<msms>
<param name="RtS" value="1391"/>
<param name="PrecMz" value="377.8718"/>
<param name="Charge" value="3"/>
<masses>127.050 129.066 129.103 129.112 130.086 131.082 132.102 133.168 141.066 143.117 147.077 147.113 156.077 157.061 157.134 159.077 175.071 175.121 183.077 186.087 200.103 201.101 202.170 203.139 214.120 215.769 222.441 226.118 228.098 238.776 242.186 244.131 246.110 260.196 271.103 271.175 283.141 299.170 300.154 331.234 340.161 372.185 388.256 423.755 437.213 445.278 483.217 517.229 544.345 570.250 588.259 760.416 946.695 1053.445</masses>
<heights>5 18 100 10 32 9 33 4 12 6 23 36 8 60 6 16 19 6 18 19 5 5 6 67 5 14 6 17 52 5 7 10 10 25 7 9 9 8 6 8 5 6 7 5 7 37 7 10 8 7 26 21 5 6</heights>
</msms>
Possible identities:
1. AGDKTDVGGALK 0.99
Modifications: none
Elemental formula: C47H82N14O18
Calculated mass: 1130.5932 Da
Intensity explained: 42%
Backbone bonds with an ion: 8 of 11
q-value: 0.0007
Protein match: Hydrophobin (ALT_5438, A0AAN4PK28)
Residues: 59-70
Observed mass: 1130.594 Da
Residues the ladder does not order: A1-G2, D3-K4, T5-D6
Fragment matches:
147.113,y1
260.196,y2
331.234,y3
388.256,y4
445.278,y5
544.345,y6
760.416,y8
129.066,b2
372.185,b4
588.259,b6
129.103,y1-18
130.086,y1-17
242.186,y2-18
570.250,b6-18
186.087,int(GGA)
214.120,int(VGG)
299.170,int(GGAL)

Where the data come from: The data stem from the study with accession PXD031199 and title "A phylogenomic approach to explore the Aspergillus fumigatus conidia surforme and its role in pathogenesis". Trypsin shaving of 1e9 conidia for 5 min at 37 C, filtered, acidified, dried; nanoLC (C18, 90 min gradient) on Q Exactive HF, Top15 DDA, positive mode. Conditions of this sample: material: conidial surface peptides (trypsin shaving); medium: potato dextrose agar. The sample was digested using trypsin. Run on Q Exactive HF.